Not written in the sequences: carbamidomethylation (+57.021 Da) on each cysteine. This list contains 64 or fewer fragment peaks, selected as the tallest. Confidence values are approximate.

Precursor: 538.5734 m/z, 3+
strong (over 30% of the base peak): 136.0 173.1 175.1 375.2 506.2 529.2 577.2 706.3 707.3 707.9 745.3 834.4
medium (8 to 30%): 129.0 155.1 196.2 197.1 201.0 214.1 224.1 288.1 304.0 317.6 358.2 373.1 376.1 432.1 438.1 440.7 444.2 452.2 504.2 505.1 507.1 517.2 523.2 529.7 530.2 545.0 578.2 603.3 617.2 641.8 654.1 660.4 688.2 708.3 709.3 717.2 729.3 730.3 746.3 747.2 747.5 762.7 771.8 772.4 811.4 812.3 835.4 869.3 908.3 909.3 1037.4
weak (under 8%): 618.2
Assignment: AEMREQYEAMAER
Estimated confidence: confident
Molecular formula: C65H104N20O24S2
Theoretical neutral mass: 1612.6974 Da
Cleavages seen: 10 of 12
Precursor neutral mass: 1612.698 Da
Termini: one end was not made by the enzyme
Stretches of unproven order: R4-E5, A11-E12
Peak identities:
136.0 imm(Y)
173.1 a(2)
175.1 y(1)
201.0 b(2)
304.0 y(2) or a(3)
358.2 y(3)-NH3
373.1 b(6)++
375.2 y(3)
376.1 y(3) M+1
506.2 y(4)
507.1 y(4) M+1
577.2 y(5)
578.2 y(5) M+1
617.2 b(5)
641.8 y(10)++
706.3 y(6)
707.3 y(11)++
745.3 b(6)
746.3 b(6) M+1
771.8 y(12)++
869.3 y(7)
908.3 b(7)
909.3 b(7) M+1
1037.4 b(8)

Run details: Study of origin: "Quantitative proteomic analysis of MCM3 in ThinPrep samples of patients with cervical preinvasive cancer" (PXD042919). Organism(s): Homo sapiens. Sample details: material: cervical cytology cells (ThinPrep liquid-based sample); method: Orbitrap Fusion Lumos, DDA. Digestion of the proteins employed trypsin. Fragment masses are of low resolution, good to about 0.5 m/z.